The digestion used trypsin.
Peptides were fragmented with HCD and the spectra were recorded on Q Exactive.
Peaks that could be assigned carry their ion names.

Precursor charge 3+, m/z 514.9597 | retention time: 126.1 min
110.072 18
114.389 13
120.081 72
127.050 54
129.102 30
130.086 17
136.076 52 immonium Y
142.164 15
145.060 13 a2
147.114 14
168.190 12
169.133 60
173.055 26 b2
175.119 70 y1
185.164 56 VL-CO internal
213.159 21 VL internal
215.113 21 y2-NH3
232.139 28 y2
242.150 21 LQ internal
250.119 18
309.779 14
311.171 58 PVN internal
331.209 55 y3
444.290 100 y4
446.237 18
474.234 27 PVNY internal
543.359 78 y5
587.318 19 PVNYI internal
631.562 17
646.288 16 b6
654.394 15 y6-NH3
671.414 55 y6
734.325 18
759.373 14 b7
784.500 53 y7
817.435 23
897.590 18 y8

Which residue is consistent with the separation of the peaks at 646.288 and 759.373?
Spacing 113.085 -> leucine or isoleucine (L/I), residue mass 113.084.

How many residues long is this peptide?
Peptide length = 14 residues.

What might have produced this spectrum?
GDPVNYILQVLVGR
Confidence in the match: 0.99